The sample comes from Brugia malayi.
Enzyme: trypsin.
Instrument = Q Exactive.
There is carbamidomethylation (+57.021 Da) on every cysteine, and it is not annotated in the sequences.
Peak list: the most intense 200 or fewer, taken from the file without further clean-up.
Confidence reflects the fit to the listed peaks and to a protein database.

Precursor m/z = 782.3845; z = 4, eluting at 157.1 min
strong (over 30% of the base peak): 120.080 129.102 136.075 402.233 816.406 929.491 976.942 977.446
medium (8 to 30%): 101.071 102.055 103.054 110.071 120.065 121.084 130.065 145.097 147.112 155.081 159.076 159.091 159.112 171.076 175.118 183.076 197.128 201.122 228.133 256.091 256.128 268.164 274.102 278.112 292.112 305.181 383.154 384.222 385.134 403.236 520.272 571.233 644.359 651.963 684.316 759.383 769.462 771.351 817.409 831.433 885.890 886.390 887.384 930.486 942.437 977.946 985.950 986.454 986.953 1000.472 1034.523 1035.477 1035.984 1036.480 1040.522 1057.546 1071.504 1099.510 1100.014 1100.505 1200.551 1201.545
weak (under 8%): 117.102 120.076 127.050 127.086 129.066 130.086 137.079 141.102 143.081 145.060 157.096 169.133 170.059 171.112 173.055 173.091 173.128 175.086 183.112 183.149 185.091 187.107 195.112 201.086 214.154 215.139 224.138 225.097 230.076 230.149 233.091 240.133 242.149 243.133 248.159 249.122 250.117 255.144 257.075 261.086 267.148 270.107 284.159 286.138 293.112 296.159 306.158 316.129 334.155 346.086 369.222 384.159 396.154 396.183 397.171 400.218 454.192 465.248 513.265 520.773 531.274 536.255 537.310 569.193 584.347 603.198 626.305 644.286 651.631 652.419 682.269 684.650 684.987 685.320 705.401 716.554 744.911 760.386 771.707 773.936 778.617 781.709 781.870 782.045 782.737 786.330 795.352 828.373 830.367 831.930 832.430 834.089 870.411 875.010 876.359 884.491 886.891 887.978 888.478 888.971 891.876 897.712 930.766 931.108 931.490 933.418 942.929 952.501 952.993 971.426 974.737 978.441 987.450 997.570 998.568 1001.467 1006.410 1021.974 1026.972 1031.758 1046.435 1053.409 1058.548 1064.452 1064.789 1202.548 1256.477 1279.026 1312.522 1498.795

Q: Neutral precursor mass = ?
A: Using (m/z − 1.00728) × 4, the mass is 3125.509 Da.

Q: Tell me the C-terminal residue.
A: Lysine (K).

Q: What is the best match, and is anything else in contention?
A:
* KVGDDEWGIAEPKDDDLSVQIGDLEPGTK | firm, 99%

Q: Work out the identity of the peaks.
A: 101.071: immonium Q, 102.055: immonium E, 127.086: internal-PG-CO, 129.102: y1-H2O, 130.086: y1-NH3, 145.060: internal-GD-CO, 147.112: y1, 155.081: internal-PG, 157.096: internal-VG, 159.076: internal-GT, 159.091: immonium W, 159.112: internal-SV-CO, 171.112: internal-GI, 173.055: internal-GD, 173.091: internal-AE-CO, 173.128: internal-LS-CO, 183.076: internal-AE-H2O, 183.112: internal-LS-H2O, 187.107: internal-SV, 201.086: internal-AE, 201.122: internal-LS, 214.154: internal-QI-CO, 215.139: internal-LE-CO, 228.133: internal-VQ, 230.149: y2-H2O, 242.149: internal-QI, 243.133: internal-LE, 248.159: y2, 249.122: b5-H2O++, 256.128: internal-PGT, 268.164: b3-NH3, 286.138: internal-IGD, 305.181: y3, 316.129: internal-EW, 346.086: internal-DDD, 384.222: y4-H2O, 400.218: b4, 402.233: y4, 403.236: y4 13C, 465.248: y9++, 513.265: y5-H2O, 520.272: y10-H2O++, 520.773: y10-H2O++ 13C, 531.274: y5, 536.255: b10++, 571.233: internal-PKDDD, 644.286: b6, 644.359: y6, 684.316: internal-PKDDDL, 685.320: internal-PKDDDL 13C, 759.383: y7, 760.386: y7 13C, 816.406: y8, 817.409: y8 13C, 828.373: b15++, 830.367: b7, 885.890: b16++, 886.390: b16++ 13C, 886.891: b16++ 13C2, 929.491: y9, 930.486: y9 13C, 931.490: y9 13C2, 933.418: b17-H2O++, 942.437: b17++, 976.942: b18-H2O++, 977.446: b18-H2O++ 13C, 977.946: b18-H2O++ 13C2, 978.441: b18-H2O++ 13C3, 985.950: b18++, 986.454: b18++ 13C, 986.953: b18++ 13C2, 987.450: b18++ 13C3, 1000.472: b9, 1001.467: b9 13C, 1026.972: b19-NH3++, 1035.477: b19++, 1035.984: b19++ 13C, 1036.480: b19++ 13C2, 1040.522: y10-NH3, 1057.546: y10, 1058.548: y10 13C, 1071.504: b10, 1099.510: b20++, 1100.014: b20++ 13C, 1200.551: b11, 1201.545: b11 13C, 1202.548: b11 13C2